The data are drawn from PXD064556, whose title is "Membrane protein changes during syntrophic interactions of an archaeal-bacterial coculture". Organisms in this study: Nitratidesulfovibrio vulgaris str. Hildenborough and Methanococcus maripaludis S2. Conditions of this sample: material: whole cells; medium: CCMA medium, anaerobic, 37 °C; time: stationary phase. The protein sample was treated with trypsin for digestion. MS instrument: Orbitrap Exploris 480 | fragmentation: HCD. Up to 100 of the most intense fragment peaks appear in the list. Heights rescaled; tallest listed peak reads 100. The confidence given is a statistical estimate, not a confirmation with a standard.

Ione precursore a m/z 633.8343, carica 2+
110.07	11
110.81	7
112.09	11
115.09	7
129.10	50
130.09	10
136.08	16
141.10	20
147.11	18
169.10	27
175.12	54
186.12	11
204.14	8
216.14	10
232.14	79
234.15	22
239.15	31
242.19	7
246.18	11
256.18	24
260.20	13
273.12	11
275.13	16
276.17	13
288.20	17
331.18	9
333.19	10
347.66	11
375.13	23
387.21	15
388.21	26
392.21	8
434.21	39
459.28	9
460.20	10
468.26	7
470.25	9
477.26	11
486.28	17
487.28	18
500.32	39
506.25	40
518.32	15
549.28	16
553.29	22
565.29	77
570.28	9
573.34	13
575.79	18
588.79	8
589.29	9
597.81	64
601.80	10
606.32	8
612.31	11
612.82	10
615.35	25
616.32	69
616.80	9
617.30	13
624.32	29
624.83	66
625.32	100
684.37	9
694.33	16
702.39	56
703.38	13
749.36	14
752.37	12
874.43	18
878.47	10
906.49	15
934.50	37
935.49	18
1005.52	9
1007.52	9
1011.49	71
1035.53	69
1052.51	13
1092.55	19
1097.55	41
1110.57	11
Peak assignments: 625.32 is p-NH3(2+), 232.14 is y2, 565.29 is b5, 1011.49 is y9, 1035.53 is b9, 624.83 is p-H2O(2+), 702.39 is y6, 175.12 is y1, 506.25 is y9(2+), 239.15 is b2-NH3, 256.18 is b2, 1092.55 is b10, 874.43 is y8, 575.79 is y10-NH3(2+), 694.33 is b6, 906.49 is b8, 573.34 is y5, 347.66 is b6(2+), 112.09 is immonium R-NH3, 110.07 is immonium H, 684.37 is y6-H2O
Assignment: VRHGDELVEGR
Posterior probability: 0.99
Modified residues: none
Molecular formula: C52H87N19O18
Precursor mass error: +5.0 ppm
Explained intensity: 43%
Species: Nitratidesulfovibrio vulgaris
Measured neutral mass: 1265.654 Da
Stretches of unproven order: V1-R2, G4-D5, L7-V8